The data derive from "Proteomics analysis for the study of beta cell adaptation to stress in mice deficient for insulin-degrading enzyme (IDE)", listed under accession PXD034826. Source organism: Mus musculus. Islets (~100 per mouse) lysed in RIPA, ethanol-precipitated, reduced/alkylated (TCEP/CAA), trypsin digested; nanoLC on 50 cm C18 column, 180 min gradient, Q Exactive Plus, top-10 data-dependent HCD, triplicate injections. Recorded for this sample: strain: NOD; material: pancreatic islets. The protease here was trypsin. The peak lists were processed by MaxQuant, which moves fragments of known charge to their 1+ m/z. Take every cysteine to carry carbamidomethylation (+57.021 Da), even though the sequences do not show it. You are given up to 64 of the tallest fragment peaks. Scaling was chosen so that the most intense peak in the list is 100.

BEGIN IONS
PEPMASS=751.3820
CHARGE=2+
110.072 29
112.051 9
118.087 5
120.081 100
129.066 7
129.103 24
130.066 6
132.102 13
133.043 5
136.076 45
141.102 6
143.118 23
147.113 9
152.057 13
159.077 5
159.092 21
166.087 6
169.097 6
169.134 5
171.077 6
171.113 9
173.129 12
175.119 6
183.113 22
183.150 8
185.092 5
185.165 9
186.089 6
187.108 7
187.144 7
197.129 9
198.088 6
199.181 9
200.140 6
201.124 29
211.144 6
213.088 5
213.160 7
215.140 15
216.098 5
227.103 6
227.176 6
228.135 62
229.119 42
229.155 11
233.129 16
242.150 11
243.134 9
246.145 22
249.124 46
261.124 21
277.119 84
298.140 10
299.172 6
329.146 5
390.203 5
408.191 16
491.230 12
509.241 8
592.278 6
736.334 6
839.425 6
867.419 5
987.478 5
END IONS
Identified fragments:
m/z 118.087: y1 +V
m/z 246.145: y2 +Q
m/z 277.119: b2 +FE
m/z 390.203: b3 +I
m/z 228.135: y2-H2O
m/z 229.119: y2-NH3
m/z 249.124: a2
m/z 299.172: GIQ internal
m/z 408.191: PYF internal
m/z 509.241: PYFT internal
m/z 120.081: imm. F
m/z 136.076: imm. Y
Ranking: {"FEIPYFTTSGIQV": "60%"}
Neutral mass: 1500.749 Da